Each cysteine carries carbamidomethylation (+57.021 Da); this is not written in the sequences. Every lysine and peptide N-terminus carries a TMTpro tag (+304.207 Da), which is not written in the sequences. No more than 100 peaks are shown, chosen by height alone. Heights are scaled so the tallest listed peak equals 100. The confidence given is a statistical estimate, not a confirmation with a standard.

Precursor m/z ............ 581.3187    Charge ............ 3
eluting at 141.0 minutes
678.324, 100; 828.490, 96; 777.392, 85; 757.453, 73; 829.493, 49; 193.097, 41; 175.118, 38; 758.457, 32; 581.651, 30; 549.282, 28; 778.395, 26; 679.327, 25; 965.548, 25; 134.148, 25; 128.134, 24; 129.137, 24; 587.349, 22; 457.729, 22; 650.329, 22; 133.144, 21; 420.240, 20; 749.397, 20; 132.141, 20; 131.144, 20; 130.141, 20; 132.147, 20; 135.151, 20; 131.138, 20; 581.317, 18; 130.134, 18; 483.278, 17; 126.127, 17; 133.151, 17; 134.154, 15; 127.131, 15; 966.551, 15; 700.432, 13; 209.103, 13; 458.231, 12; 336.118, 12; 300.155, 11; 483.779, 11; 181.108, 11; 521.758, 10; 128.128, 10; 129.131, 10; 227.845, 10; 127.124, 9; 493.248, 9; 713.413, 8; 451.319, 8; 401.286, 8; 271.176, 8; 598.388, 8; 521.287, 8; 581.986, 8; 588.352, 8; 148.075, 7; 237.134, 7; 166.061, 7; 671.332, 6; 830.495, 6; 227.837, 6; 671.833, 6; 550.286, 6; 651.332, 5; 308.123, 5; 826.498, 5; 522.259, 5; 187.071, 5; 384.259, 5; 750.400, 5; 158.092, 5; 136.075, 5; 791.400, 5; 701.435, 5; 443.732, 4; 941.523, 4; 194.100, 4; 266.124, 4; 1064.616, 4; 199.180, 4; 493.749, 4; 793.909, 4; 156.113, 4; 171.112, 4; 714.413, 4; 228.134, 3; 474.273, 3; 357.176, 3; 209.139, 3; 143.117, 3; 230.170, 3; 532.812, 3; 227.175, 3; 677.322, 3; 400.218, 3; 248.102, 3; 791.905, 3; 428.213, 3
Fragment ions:
* 175.118 = y1
* 401.286 = y3
* 587.349 = y5
* 700.432 = y6
* 757.453 = y7
* 828.490 = y8
* 965.548 = y9
* 483.278 = y9²⁺
* 1064.616 = y10
* 532.812 = y10²⁺
* 420.240 = b1
* 549.282 = b2
* 678.324 = b3
* 777.392 = b4
* 457.729 = b5²⁺
* 493.248 = b6²⁺
* 521.758 = b7²⁺
* 671.332 = b10²⁺
* 158.092 = y1-NH3
* 271.176 = y2-NH3
* 384.259 = y3-NH3
* 474.273 = y9-H2O²⁺
* 521.287 = a2
* 650.329 = a3
* 749.397 = a4
* 581.317 = precursor³⁺
* 143.117 = internal-GL-CO
* 171.112 = internal-GL
* 181.108 = internal-HA-CO
* 187.071 = internal-GE
* 199.180 = internal-LL-CO
* 209.103 = internal-HA
* 209.139 = internal-VH-CO
* 227.175 = internal-LL
* 228.134 = internal-GLG
* 237.134 = internal-VH
* 266.124 = internal-HAG
* 300.155 = internal-LGE
* 357.176 = internal-GLGE
* 126.127 = reporter
* 127.124 = reporter
* 127.131 = reporter
* 128.128 = reporter
* 128.134 = reporter
* 129.131 = reporter
* 129.137 = reporter
* 130.134 = reporter
* 130.141 = reporter
* 131.138 = reporter
* 131.144 = reporter
* 132.141 = reporter
* 132.147 = reporter
* 133.144 = reporter
* 133.151 = reporter
* 134.148 = reporter
* 134.154 = reporter
* 135.151 = reporter
* 458.231 = b5²⁺ iso1
* 483.779 = y9²⁺ iso1
* 493.749 = b6²⁺ iso1
* 522.259 = b7²⁺ iso1
* 550.286 = b2 iso1
* 581.651 = precursor³⁺ iso1
* 581.986 = precursor³⁺ iso2
* 588.352 = y5 iso1
* 651.332 = a3 iso1
* 671.833 = b10²⁺ iso1
* 679.327 = b3 iso1
* 701.435 = y6 iso1
* 750.400 = a4 iso1
* 758.457 = y7 iso1
* 778.395 = b4 iso1
* 829.493 = y8 iso1
* 830.495 = y8 iso2
* 966.551 = y9 iso1
Call: DEEVHAGLGELLR
P(correct): 99%
Alternative assignments: n/a
PTMs: only the fixed ones | Mass error: +0.7 ppm | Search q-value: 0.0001 | Protein match: Serpin H1 (SERPINH1, P50454) | Location: 104-116 | Protein's organism: Homo sapiens | Precursor neutral mass: 1740.934 Da | Order not shown by the fragments: G9-E10

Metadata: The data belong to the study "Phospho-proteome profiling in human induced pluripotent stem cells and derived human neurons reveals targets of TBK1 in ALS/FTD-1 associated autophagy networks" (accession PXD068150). The biological material was derived from Homo sapiens. Experimental condition: method: TMTpro 18-plex, Orbitrap HCD MS2. Digest: trypsin. Fragmented by HCD.